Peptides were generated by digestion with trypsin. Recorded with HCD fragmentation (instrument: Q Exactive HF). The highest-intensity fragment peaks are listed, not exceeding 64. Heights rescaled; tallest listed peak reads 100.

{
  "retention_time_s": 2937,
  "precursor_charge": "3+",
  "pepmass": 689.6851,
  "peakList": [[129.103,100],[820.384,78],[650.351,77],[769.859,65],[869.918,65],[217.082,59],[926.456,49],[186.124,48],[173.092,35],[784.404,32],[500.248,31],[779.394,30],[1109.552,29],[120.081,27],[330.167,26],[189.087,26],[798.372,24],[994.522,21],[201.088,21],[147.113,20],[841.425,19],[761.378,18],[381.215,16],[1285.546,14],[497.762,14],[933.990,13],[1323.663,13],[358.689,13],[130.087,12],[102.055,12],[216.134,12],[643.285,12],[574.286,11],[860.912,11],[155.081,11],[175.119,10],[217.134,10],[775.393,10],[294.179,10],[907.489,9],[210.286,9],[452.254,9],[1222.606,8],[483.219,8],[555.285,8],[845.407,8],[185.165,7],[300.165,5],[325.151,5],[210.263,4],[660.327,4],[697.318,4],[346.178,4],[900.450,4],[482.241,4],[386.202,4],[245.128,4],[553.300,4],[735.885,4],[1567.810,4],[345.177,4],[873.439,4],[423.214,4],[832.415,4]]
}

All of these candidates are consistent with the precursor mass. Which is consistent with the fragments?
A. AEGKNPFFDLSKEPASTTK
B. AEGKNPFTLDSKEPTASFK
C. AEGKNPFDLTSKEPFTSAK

Candidate B. Series b and y, matched ions: 10 for A, 23 for B and 16 for C.

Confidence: 0.99
Annotation: 129.10 is y1-18; 650.35 is y6; 186.12 is internal GK; 173.09 is a2; 784.40 is y14^2+; 500.25 is b5; 779.39 is y7; 1109.55 is y10; 120.08 is Imm-F; 330.17 is internal TLD; 994.52 is y9; 201.09 is b2; 147.11 is y1; 841.43 is y15^2+; 761.38 is y7-18; 381.22 is y3; 497.76 is y9^2+; 933.99 is y17^2+; 1323.66 is y12; 130.09 is y1-17; 102.06 is Imm-E; 216.13 is internal SK; 574.29 is internal PFTLD; 217.13 is internal PF-28; 775.39 is y14-18^2+; 294.18 is y2; 907.49 is y8; 452.25 is y4; 483.22 is b5-17; 555.29 is y10^2+; 845.41 is b8; 300.17 is internal GKN; 346.18 is internal PFT; 482.24 is b5-18; 386.20 is b4; 245.13 is internal PF; 553.30 is y5; 735.89 is y13^2+; 1567.81 is y14; 345.18 is internal SKE; 423.21 is b8^2+; 832.42 is y15-18^2+